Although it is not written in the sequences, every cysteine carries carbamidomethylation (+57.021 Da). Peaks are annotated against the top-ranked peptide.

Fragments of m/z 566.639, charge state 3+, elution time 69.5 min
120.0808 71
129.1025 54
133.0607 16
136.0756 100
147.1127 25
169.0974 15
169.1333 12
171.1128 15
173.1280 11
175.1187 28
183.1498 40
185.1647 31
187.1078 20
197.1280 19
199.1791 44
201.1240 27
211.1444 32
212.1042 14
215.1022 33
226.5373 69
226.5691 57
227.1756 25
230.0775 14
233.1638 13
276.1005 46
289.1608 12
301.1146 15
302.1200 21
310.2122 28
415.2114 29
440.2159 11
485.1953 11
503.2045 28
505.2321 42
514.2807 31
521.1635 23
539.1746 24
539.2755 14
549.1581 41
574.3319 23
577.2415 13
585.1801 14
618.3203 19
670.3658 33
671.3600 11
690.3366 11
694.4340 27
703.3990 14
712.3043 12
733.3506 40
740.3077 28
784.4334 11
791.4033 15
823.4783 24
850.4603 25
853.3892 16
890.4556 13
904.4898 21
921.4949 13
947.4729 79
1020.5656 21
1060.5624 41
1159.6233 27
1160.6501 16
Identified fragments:
| m/z | ion |
|---|---|
| 147.1127 | y1 |
| 415.2114 | y3 |
| 514.2807 | y4 |
| 670.3658 | y6 |
| 890.4556 | y8 |
| 947.4729 | y9 |
| 1060.5624 | y10 |
| 1159.6233 | y11 |
| 215.1022 | b2 |
| 539.2755 | b5 |
| 129.1025 | y1-H2O |
| 791.4033 | y15-NH3²⁺ |
| 187.1078 | a2 |
| 310.2122 | internal PIV |
| 440.2159 | internal DNPI |
| 136.0756 | imm. Y |
Suggested sequence: VDNPIVIGGYGVVHMK
Confidence: 0.99
Mods: none; Chemical formula: C77H124N20O21S; Calculated mass: 1696.8971 Da; Explained intensity: 32%; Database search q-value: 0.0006; From protein: DegV family protein (CBS1_09840, A0ABX5QU67); Neutral mass: 1696.895 Da; Order not fixed by the main ion series: V1-D2, N3-I5, G9-Y10, G11-V12, H14-M15

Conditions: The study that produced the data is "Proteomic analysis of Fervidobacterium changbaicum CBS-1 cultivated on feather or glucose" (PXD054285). Sample species: Fervidobacterium changbaicum. Recorded for this sample: strain: CBS-1; genome: CP026721. The digestion used trypsin. MS used: Orbitrap Exploris 480.